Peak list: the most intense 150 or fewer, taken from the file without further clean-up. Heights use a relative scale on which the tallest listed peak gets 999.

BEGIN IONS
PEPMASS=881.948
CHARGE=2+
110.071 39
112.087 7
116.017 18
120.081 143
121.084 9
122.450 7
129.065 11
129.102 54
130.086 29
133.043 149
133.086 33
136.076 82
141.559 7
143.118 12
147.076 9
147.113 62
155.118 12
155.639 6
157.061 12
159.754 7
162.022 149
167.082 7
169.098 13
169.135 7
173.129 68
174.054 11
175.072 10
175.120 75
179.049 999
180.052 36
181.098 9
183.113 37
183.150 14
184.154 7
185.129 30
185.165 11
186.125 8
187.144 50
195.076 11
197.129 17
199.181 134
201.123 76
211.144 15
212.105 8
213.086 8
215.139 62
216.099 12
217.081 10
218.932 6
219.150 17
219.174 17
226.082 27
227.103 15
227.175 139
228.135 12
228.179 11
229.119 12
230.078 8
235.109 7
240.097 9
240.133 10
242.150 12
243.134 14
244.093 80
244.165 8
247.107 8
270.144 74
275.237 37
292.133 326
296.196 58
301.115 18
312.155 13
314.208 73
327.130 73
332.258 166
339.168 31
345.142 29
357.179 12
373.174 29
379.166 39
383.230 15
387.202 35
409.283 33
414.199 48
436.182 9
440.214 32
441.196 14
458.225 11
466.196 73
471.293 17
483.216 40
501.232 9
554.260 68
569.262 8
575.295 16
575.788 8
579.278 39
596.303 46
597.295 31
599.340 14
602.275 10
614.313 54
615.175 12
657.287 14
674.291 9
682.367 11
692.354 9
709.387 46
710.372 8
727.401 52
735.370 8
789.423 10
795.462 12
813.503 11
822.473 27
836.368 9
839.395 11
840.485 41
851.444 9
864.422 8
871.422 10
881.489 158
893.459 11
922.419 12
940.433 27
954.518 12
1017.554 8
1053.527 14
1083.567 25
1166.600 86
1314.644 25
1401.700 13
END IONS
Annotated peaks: 179.049 y1+ +C(cam), 292.133 y2+ +L, 379.166 y3+ +S, 466.196 y4+ +S, 579.278 y5+ +L, 227.175 b2+ +LL, 314.208 b3+ +S, 599.340 b6+ +LGD, 727.401 b7+ +Q, 840.485 b8+ +I, 954.518 b9+ +N, 1083.567 b10+ +E, 296.196 b3-H2O+, 409.283 b4-H2O+, 709.387 b7-H2O+, 710.372 b7-NH3+, 822.473 b8-H2O+, 1166.600 b11-H2O+, 199.181 a2+, 147.076 internal SS-CO, 157.061 internal SS-H2O, 173.129 internal LS-CO, 175.072 internal SS, 183.113 internal LS-H2O, 187.144 internal TL-CO, 197.129 internal TL-H2O, 201.123 internal LS, 215.139 internal TL, 216.099 internal DQ-CO, 228.135 internal IN, 242.150 internal QI, 244.093 internal DQ, 301.115 internal GDQ, 327.130 internal NET-H2O, 345.142 internal NET, 357.179 internal DQI, 373.174 internal SLGD, 414.199 internal LGDQ, 458.225 internal INET, 133.043 imm C(cam), 180.052 y1+ isotope, 228.179 b2+ isotope
Peptide call: LLSLGDQINETLSSLC(cam)
Confidence: 99%
Other candidates: none close
Matched intensity: 58%
Bonds covered: 12 of 15
Protein match: RNA polymerase II transcriptional coactivator (LOC118265624, A0A2H1V6G4)
Protein positions: 91-106
Order not fixed by the main ion series: L4-D6

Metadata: Species listed for the study: Spodoptera frugiperda and Trichoplusia ni. Experimental condition: strain: Sf21; material: cells; extract: tryptic peptides, high pH reversed-phase prefractionated; method: MaxQuant Andromeda peak list, HCD FTMS. The digestion used trypsin. Processing: isotope clusters collapsed and converted to charge 1; other peaks left as measured.